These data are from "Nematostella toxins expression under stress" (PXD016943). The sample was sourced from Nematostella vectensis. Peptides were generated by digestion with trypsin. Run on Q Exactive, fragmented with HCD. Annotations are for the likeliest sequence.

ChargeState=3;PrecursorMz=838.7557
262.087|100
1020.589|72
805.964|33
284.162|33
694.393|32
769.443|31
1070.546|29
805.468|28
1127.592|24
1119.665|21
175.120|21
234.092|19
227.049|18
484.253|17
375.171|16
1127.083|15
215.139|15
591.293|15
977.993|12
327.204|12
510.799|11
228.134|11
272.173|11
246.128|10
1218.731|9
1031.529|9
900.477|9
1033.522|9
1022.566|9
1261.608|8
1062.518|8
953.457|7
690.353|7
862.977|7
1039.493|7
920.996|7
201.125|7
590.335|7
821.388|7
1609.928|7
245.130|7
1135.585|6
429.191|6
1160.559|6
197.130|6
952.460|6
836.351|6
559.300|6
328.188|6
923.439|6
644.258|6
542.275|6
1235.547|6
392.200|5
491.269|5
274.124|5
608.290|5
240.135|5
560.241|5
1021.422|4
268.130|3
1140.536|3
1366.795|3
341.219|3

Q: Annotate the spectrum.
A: 175.120: y(1) | 197.130: internal-VP | 234.092: a(2) | 245.130: internal-PF | 246.128: internal-C(+57.02)L-CO | 262.087: b(2) | 274.124: internal-C(+57.02)L | 327.204: internal-PTK | 375.171: b(3) | 392.200: internal-PFF | 484.253: y(4) | 491.269: internal-PFFV | 510.799: y(9)++ | 590.335: internal-PFFVV | 694.393: y(6) | 805.468: y(14)++ | 805.964: y(14)++ M+1 | 862.977: y(15)++ | 977.993: y(17)++ | 1020.589: y(9) | 1033.522: y(18)-NH3++ | 1070.546: y(19)++ | 1119.665: y(10) | 1127.083: y(20)++ | 1127.592: y(20)++ M+1 | 1218.731: y(11) | 1609.928: y(14)

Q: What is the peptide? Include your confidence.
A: TC(+57.02)LGQDDDPFFVVPTKPLPPDR
ID confidence: 99%